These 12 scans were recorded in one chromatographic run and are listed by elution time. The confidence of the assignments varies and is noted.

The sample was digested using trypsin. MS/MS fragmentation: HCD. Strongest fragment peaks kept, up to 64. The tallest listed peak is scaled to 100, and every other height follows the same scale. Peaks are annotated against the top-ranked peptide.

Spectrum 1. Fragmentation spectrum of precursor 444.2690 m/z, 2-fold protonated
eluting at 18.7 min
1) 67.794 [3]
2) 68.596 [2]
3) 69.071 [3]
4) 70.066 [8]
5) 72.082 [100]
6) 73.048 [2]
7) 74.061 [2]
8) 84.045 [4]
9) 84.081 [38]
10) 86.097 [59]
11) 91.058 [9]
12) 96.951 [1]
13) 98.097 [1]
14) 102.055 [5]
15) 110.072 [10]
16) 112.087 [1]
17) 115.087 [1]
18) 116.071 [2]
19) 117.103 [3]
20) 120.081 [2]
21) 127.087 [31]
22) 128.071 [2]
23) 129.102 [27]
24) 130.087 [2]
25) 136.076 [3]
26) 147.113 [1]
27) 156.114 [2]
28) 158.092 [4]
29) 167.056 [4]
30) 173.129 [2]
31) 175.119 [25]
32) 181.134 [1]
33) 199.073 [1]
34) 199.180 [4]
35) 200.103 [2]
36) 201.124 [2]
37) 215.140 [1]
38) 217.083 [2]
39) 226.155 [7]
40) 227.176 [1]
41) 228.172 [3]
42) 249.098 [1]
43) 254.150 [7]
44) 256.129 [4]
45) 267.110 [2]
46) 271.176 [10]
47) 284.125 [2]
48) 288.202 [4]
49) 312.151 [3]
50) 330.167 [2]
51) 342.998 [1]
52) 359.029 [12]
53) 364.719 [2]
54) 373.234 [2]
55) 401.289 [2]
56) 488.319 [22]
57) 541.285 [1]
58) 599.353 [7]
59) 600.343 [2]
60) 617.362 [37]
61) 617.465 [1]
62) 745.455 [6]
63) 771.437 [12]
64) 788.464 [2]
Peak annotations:
imm V: 72.082
imm E-H2O: 84.045
imm L/I: 86.097
imm E: 102.055
imm R-NH3: 112.087
y1-NH3: 158.092
internal SI-CO: 173.129
y1: 175.119
internal ES-H2O: 199.073
internal II-CO: 199.180
internal SI: 201.124
internal ES: 217.083
internal II: 227.176
b2-NH3: 254.150
b2: 271.176
y2: 288.202
internal ESI: 330.167
y3: 401.289
y4: 488.319
y5-H2O: 599.353
y5: 617.362
y6-NH3: 771.437
y6: 788.464
ID: VK[Carbamyl]ESIIR, 85%; alternatively [Carbamyl]-VKESIIR, 5%
The doubt is over which residue is modified.
Chemical formula: C38H70N12O12 | Backbone bonds with an ion: 6 of 6 | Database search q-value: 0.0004 | Order taken from the database: none

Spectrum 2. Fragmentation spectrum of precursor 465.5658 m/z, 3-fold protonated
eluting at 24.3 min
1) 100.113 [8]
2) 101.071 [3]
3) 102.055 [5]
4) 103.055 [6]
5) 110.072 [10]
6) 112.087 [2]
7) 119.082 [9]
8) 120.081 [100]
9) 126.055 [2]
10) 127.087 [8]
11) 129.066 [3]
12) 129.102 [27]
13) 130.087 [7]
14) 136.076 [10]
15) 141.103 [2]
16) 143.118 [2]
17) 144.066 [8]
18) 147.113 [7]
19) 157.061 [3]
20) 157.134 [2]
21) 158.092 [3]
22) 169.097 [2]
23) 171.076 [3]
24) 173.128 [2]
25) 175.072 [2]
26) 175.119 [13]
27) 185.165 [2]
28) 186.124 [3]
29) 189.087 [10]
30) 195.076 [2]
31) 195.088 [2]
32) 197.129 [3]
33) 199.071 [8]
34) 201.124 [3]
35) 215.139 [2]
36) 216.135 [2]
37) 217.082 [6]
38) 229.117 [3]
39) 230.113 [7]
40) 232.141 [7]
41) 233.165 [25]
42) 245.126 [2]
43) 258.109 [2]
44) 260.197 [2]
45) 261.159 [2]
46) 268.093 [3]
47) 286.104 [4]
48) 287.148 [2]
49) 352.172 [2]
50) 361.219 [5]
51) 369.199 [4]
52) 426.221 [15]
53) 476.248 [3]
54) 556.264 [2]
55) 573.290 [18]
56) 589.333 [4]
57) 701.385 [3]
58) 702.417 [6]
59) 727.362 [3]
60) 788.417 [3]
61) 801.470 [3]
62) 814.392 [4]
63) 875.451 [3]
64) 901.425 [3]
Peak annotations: none
ID: no peptide assigned

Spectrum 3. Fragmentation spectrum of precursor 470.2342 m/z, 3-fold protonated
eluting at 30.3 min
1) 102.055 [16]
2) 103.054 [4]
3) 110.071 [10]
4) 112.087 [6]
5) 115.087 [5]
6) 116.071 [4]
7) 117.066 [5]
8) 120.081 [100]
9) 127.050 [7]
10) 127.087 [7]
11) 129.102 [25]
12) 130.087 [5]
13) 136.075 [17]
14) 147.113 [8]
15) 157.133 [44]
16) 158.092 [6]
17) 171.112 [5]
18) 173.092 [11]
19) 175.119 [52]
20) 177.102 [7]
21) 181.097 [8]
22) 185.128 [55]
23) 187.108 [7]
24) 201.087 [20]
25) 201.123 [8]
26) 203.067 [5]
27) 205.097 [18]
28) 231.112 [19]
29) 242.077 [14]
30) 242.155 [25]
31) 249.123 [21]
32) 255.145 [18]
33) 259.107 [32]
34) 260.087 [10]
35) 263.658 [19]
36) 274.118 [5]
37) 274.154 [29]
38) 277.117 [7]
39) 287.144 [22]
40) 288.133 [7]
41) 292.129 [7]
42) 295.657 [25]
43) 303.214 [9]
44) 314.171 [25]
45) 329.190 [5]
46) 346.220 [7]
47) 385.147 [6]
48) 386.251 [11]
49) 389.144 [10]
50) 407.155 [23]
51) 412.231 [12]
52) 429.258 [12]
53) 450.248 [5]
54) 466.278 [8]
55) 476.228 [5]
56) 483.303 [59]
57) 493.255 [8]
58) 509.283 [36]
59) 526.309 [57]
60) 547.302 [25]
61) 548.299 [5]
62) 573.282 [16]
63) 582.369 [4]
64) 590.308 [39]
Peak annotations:
imm E: 102.055
imm R-NH3: 112.087
imm F: 120.081
a2: 157.133
y1-NH3: 158.092
y1: 175.119
b2: 185.128
internal GSD-H2O: 242.077
internal GSD: 260.087
y4-CH4SO^2: 263.658
internal FGS-H2O: 274.118
y4-NH3^2: 287.144
internal FGS: 292.129
y4^2: 295.657
b3: 314.171
y2-NH3: 329.190
y2: 346.220
internal FGSD: 407.155
y3-CH4SO: 429.258
y3-NH3: 476.228
y3: 493.255
y4-CH4SO: 526.309
y4-NH3: 573.282
y4: 590.308
ID: IAEFGSDVPM[Oxidation]K[Carbamyl]R, 90%
Chemical formula: C60H97N17O20S | Backbone bonds with an ion: 6 of 11 | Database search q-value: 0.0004 | Order taken from the database: I1-A2, F4-V8

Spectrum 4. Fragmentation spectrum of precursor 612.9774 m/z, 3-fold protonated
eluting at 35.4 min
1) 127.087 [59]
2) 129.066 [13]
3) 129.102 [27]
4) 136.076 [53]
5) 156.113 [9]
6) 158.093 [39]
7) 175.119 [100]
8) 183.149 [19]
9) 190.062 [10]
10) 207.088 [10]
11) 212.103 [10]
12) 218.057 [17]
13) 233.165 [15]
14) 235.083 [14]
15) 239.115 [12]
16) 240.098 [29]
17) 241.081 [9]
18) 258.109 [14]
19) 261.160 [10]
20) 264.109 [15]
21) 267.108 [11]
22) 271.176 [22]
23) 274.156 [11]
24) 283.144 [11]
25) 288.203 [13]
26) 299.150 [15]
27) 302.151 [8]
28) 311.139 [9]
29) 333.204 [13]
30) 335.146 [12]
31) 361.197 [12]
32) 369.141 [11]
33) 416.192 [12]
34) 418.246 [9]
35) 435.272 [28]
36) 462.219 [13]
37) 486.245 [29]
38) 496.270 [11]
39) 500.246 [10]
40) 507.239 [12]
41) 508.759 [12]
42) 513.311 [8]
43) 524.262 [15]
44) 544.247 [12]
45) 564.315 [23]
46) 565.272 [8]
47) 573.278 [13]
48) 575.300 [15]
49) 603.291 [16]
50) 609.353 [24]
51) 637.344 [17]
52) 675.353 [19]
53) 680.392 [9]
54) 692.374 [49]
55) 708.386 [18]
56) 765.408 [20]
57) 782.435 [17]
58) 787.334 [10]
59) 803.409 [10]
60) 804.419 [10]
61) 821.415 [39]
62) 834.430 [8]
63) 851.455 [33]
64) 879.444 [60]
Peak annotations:
internal AG: 129.066
imm Y: 136.076
y1-NH3: 158.093
y1: 175.119
internal FL-CO: 233.165
internal HE-CO: 239.115
internal EQ-H2O: 240.098
internal EQ: 258.109
internal FL: 261.160
internal HE: 267.108
y2-NH3: 271.176
internal FY-CO: 283.144
y2: 288.203
internal FY: 311.139
a2: 333.204
b2: 361.197
y3-NH3: 418.246
y3: 435.272
a3: 496.270
b8-NH3^2: 500.246
b3-NH3: 507.239
b8^2: 508.759
b3: 524.262
y4: 564.315
y9^2: 565.272
b9^2: 573.278
a4: 609.353
b4: 637.344
y5-NH3: 675.353
a5: 680.392
y5: 692.374
b5: 708.386
b6: 765.408
y6-H2O: 803.409
y6-H2O iso1: 804.419
y6: 821.415
a7: 851.455
b7: 879.444
ID: [Carbamidomethyl]-RFYLAGNHEQEFLR, 75%

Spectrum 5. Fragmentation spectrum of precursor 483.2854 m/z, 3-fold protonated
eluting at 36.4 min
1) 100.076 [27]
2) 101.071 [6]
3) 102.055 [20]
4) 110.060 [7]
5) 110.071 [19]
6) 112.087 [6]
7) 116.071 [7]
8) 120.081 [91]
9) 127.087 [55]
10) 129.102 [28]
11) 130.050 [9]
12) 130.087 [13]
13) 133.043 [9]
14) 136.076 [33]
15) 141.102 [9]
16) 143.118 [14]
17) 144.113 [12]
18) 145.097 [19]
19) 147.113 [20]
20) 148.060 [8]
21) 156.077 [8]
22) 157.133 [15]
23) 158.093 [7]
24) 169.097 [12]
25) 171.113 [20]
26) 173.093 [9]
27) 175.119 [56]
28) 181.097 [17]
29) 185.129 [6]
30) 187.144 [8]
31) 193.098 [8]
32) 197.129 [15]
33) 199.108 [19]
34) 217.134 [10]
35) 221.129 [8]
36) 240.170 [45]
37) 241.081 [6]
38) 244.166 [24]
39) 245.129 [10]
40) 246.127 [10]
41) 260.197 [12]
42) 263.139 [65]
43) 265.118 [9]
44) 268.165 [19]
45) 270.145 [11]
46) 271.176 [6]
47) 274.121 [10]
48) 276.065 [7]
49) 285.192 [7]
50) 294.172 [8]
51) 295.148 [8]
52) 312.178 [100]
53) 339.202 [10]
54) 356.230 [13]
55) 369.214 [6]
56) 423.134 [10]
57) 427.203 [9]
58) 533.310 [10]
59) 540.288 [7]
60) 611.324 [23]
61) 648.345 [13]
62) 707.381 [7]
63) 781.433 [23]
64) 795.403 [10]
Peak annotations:
imm H: 110.071
imm R-NH3: 112.087
a1: 144.113
y1-NH3: 158.093
y1: 175.119
b2-NH3: 268.165
internal APT: 270.145
b2: 285.192
y2-NH3: 295.148
y2: 312.178
b3-NH3: 339.202
b3: 356.230
internal PTIG: 369.214
y3: 427.203
y4: 540.288
y5: 611.324
y6-NH3: 707.381
y7: 781.433
ID: K[Carbamyl]LAPTIGIAIDHR, 65%; alternatively [Carbamyl]-KLAPTIGIAIDHR, 15%
The doubt is over which residue is modified.

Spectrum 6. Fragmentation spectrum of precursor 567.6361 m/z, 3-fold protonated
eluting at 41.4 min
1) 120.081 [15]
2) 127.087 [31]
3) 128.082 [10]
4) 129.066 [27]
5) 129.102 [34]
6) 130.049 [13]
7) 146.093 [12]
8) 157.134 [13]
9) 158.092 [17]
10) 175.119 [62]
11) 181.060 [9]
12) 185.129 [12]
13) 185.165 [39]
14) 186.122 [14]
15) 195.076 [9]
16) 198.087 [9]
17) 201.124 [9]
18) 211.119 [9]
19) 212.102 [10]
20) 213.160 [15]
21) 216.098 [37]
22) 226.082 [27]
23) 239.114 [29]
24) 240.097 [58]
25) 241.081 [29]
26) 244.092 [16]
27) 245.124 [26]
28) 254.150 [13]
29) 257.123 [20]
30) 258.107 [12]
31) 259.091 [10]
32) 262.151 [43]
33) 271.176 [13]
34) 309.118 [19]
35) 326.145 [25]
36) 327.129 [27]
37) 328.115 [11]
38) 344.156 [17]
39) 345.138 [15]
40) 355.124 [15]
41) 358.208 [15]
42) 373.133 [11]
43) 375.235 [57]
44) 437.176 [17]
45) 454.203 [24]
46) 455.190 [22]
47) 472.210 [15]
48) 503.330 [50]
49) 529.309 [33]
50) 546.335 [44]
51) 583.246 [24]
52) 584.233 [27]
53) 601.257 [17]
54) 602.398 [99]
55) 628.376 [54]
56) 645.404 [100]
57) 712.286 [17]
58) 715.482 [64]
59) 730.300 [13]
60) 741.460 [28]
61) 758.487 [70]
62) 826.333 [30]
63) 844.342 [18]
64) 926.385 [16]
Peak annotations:
y1-NH3: 158.092
y1: 175.119
internal VI-CO: 185.165
internal QS-H2O: 198.087
internal LS: 201.124
internal VI: 213.160
internal QS: 216.098
internal EN-H2O: 226.082
b2-H2O: 239.114
b2-NH3: 240.097
internal EE-H2O: 241.081
internal EN: 244.092
y2-NH3: 245.124
b2: 257.123
internal QE: 258.107
internal EE: 259.091
y2: 262.151
internal VK[Carbamyl]: 271.176
b3-H2O: 326.145
b3-NH3: 327.129
b3: 344.156
internal SQE: 345.138
internal EEN-H2O: 355.124
y3-NH3: 358.208
internal EEN: 373.133
y3: 375.235
b4-H2O: 454.203
b4-NH3: 455.190
b4: 472.210
y4-NH3: 529.309
y4: 546.335
b5-H2O: 583.246
b5-NH3: 584.233
b5: 601.257
y5-NH3: 628.376
y5: 645.404
b6-H2O: 712.286
b6: 730.300
y6-NH3: 741.460
y6: 758.487
b7-H2O: 826.333
b7: 844.342
b8-NH3: 926.385
ID: QQSQEENVIVK[Carbamyl]LSR, 90%
Chemical formula: C70H121N23O26 | Backbone bonds with an ion: 12 of 13 | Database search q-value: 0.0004 | Order taken from the database: none

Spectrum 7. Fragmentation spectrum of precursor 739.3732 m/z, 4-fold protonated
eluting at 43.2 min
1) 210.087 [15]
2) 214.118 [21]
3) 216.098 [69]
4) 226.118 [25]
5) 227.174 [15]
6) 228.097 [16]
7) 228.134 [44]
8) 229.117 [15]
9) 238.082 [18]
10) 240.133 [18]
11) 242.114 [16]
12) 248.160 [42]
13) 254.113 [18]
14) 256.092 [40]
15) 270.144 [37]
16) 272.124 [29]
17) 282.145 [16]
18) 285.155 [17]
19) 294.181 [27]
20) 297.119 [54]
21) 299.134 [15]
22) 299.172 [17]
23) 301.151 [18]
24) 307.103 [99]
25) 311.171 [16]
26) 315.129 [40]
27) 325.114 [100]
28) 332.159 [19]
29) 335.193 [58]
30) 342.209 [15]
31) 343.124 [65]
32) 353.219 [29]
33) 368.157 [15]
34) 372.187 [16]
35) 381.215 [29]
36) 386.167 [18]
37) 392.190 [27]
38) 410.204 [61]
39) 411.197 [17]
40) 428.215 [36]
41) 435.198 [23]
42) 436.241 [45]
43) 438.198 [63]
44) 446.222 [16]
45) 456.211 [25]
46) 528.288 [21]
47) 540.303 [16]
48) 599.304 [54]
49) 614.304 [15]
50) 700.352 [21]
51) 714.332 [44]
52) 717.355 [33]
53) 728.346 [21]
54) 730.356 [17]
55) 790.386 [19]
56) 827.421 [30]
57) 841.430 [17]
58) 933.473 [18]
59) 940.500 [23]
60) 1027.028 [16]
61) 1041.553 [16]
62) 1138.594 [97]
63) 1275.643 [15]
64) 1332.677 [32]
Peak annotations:
y2: 248.160
b3-H2O: 256.092
internal VNA: 285.155
internal SVN: 301.151
y3: 335.193
b4-H2O: 343.124
internal SVNA: 372.187
y4: 436.241
b5-H2O: 456.211
internal PTLID: 540.303
y5: 599.304
y6: 714.332
y7: 827.421
y16^2: 933.473
y8: 940.500
y9: 1041.553
y10: 1138.594
y12: 1332.677
ID: EGSSIINTTSVNAYK[Carbamidomethyl]GHPTLIDYTSTK, 30%; alternatively EGSSIINTTSVNAYKGH[Carbamidomethyl]PTLIDYTSTK, 5%
The doubt is over which residue is modified.

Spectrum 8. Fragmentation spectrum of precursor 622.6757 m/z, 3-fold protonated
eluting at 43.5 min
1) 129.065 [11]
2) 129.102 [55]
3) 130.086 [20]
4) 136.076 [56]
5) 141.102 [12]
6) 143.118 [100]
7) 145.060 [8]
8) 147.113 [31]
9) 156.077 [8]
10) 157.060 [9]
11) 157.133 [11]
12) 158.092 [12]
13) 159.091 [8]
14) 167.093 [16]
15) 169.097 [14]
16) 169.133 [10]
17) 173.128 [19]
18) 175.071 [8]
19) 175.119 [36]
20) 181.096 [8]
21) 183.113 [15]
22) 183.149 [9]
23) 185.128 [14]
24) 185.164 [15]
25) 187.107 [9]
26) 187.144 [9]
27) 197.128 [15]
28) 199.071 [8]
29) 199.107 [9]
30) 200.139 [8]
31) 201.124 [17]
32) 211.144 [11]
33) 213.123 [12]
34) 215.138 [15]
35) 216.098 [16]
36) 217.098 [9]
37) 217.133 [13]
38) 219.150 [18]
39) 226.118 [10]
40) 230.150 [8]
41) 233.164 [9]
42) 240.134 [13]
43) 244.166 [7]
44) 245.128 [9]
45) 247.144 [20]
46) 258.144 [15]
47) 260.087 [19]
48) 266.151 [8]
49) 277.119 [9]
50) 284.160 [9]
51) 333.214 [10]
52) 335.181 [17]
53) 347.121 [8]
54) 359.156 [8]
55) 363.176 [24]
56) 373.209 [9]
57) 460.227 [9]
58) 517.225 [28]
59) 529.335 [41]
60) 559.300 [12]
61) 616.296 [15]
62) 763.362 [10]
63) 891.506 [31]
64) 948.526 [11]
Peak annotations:
y1-H2O: 129.102
y1-NH3: 130.086
a1: 143.118
y1: 147.113
internal PAG: 226.118
a2: 230.150
b2-H2O: 240.134
b2: 258.144
internal SGD: 260.087
internal PVS-H2O: 266.151
internal PVS: 284.160
y3: 333.214
internal SSGD: 347.121
internal SGDV: 359.156
internal PAGH: 363.176
b5: 517.225
y5: 529.335
internal PAGHPV: 559.300
b6: 616.296
b7: 763.362
y9: 891.506
ID: [Carbamidomethyl]-LSSGDVFVIPAGHPVSVK, 35%

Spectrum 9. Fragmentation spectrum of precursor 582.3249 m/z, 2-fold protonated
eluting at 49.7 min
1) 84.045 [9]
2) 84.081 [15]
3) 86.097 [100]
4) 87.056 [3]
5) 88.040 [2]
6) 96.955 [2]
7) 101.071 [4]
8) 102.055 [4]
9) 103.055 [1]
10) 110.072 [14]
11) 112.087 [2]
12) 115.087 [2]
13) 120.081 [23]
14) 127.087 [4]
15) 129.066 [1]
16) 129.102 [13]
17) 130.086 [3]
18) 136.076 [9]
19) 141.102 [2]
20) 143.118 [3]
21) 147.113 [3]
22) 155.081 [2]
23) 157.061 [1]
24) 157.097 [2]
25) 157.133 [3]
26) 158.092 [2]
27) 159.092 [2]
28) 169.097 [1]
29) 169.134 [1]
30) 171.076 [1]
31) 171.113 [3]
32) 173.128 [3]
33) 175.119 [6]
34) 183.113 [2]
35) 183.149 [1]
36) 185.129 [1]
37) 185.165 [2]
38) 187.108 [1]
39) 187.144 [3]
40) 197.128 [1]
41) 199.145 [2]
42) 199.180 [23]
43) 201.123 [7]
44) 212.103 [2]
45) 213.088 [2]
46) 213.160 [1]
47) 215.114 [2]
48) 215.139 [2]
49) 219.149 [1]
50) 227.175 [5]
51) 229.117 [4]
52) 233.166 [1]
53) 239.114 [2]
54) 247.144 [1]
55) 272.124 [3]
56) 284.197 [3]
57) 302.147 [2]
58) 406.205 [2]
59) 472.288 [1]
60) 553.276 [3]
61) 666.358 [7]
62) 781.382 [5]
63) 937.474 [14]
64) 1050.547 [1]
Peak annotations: none
ID: unassigned

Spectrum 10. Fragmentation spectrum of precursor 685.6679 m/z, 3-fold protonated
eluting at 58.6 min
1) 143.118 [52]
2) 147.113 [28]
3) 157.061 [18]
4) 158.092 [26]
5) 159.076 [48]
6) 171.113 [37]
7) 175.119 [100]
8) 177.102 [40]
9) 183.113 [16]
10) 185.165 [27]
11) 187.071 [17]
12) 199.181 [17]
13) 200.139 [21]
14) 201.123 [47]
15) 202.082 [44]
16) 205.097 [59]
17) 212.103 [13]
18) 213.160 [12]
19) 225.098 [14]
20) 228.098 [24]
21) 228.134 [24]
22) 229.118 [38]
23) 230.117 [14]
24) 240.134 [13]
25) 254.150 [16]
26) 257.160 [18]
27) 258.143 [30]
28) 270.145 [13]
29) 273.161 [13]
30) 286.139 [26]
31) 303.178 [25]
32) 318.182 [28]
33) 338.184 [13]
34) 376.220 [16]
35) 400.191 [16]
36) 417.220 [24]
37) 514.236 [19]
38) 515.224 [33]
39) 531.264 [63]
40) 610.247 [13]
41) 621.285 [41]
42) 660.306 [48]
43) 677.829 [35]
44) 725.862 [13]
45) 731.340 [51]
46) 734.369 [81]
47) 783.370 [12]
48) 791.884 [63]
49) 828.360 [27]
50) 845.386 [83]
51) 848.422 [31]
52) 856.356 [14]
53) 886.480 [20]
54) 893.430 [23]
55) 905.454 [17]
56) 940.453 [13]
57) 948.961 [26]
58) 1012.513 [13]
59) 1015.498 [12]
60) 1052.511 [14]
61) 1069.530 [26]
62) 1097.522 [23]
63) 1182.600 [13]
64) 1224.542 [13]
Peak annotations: none
ID: not identified

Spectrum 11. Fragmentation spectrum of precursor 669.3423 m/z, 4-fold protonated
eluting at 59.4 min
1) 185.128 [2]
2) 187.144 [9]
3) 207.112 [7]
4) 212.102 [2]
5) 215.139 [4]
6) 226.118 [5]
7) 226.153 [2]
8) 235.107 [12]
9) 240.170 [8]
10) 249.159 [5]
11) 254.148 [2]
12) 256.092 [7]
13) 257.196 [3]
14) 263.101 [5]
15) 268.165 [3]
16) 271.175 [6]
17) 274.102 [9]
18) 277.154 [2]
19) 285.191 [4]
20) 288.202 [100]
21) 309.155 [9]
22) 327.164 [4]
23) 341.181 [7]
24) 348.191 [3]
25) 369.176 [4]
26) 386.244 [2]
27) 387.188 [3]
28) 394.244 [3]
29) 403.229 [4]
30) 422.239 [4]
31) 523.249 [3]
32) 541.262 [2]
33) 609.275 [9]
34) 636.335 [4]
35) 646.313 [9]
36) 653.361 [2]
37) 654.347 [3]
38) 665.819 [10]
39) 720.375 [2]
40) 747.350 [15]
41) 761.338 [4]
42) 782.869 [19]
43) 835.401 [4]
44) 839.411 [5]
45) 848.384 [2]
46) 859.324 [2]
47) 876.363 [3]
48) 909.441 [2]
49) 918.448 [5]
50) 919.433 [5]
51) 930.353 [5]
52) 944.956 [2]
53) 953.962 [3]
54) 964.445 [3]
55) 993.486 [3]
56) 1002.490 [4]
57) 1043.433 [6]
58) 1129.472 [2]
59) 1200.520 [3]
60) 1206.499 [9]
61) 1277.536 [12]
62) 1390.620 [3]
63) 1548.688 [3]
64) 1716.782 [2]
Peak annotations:
internal IA: 185.128
internal TI-CO: 187.144
internal AY-CO: 207.112
internal TI: 215.139
internal PAG: 226.118
internal AY: 235.107
internal YL-CO: 249.159
b3-H2O: 256.092
internal IK[Carbamyl]-CO: 257.196
y2-NH3: 271.175
b3: 274.102
internal YL: 277.154
internal IK[Carbamyl]: 285.191
y2: 288.202
internal PAGT: 327.164
internal IAY: 348.191
b4-H2O: 369.176
b4: 387.188
y3: 403.229
b5-NH3: 541.262
y10^2: 609.275
y5: 646.313
b6-H2O: 653.361
b6-NH3: 654.347
y11^2: 665.819
y12^2: 747.350
y6: 761.338
y13^2: 782.869
y14^2: 839.411
y7: 876.363
y16-H2O^2: 909.441
y16^2: 918.448
y17-H2O^2: 944.956
y17^2: 953.962
y18-H2O^2: 993.486
y18^2: 1002.490
y10-NH3: 1200.520
ID: GDTIK[Carbamyl]LPAGTIAYLANRDDNEDLR, 90%
Chemical formula: C113H184N34O41 | Backbone bonds with an ion: 15 of 23 | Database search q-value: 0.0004 | Order taken from the database: G1-T3, K5-L6, G9-T10, A15-R17, N20-E21, L23-R24

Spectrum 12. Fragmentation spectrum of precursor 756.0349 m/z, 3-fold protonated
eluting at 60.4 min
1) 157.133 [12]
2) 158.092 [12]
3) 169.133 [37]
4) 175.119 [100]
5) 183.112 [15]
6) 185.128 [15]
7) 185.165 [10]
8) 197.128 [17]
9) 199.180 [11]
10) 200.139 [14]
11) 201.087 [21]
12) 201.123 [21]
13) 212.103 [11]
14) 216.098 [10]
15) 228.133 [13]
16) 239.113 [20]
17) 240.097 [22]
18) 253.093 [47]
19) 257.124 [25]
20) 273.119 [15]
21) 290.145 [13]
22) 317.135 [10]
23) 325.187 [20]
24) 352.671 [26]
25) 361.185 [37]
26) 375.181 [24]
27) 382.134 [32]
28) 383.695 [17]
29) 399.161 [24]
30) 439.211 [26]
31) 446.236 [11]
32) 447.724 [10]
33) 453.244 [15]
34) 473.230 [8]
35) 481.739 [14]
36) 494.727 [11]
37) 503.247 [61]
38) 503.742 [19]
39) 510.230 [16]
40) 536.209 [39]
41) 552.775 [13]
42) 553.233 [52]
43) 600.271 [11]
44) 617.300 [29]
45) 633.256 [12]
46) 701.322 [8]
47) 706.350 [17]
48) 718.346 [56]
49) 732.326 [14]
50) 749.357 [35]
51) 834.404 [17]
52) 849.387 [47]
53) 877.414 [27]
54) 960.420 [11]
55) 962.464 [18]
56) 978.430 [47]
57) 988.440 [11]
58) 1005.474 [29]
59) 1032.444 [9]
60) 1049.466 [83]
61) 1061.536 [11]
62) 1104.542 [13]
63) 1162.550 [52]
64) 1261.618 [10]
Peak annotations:
internal IA-CO: 157.133
y1-NH3: 158.092
internal PV-CO: 169.133
y1: 175.119
internal IA: 185.128
internal PV: 197.128
internal VQ-CO: 200.139
internal AE: 201.087
internal TN: 216.098
internal VQ: 228.133
b2: 253.093
internal QQ: 257.124
y2-NH3: 273.119
y2: 290.145
b5-NH3^2: 317.135
internal PVQ: 325.187
b6^2: 375.181
b3: 382.134
b7^2: 439.211
y4: 446.236
internal PVQQ: 453.244
b8-NH3^2: 494.727
b4-NH3: 536.209
b9^2: 552.775
b4: 553.233
y6-NH3: 600.271
y6: 617.300
b5-NH3: 633.256
y7-NH3: 701.322
y7: 718.346
b6-NH3: 732.326
b6: 749.357
y8: 849.387
b7: 877.414
y9-H2O: 960.420
y9: 978.430
b8-NH3: 988.440
b8: 1005.474
y10-NH3: 1032.444
y10: 1049.466
b9: 1104.542
y11: 1162.550
y12: 1261.618
ID: DHEK[Carbamyl]PVQQVIAEMTNGGVDR, 90%
Chemical formula: C93H152N30O34S | Backbone bonds with an ion: 15 of 19 | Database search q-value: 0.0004 | Order taken from the database: D1-H2, P5-V6, N15-G16, G17-V18